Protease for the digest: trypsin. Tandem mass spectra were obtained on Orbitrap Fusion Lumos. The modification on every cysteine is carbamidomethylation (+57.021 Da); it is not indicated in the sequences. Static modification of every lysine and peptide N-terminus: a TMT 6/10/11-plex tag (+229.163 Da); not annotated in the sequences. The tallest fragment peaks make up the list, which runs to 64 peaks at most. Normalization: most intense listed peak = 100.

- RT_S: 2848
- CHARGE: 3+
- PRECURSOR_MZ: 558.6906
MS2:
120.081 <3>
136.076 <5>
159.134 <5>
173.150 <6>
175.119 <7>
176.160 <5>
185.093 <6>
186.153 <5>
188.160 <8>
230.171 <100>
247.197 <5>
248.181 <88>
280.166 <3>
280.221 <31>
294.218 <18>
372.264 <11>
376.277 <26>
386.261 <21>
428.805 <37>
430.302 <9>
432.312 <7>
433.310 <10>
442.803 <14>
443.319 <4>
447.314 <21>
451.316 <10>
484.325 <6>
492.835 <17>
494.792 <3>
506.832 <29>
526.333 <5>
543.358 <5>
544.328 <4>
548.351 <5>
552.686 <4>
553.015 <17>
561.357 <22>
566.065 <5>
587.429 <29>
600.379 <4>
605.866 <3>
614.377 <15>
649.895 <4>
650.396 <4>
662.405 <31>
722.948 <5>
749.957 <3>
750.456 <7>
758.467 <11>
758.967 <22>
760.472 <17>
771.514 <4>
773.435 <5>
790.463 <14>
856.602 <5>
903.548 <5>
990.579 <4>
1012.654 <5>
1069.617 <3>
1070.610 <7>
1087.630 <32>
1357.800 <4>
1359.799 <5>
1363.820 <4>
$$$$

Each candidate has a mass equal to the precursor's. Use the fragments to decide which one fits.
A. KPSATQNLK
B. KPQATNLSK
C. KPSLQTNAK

C, KPSLQTNAK. b and y ions matched to peaks: 10 for A, 7 for B and 17 for C.

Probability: 99%
Assignments:
* 185.093 = internal-PS
* 230.171 = intact tag
* 294.218 = b1²⁺
* 376.277 = y1
* 386.261 = b3²⁺
* 442.803 = b4²⁺
* 447.314 = y2
* 506.832 = b5²⁺
* 548.351 = b6-H2O²⁺
* 552.686 = parent-H2O³⁺
* 553.015 = parent-NH3³⁺
* 561.357 = y3
* 587.429 = b1
* 605.866 = b7-NH3²⁺
* 614.377 = b7²⁺
* 649.895 = b8²⁺
* 650.396 = b8²⁺ iso1
* 662.405 = y4
* 771.514 = b3
* 773.435 = y5-NH3
* 790.463 = y5
* 903.548 = y6
* 990.579 = y7
* 1012.654 = b5
* 1069.617 = y8-H2O
* 1070.610 = y8-NH3
* 1087.630 = y8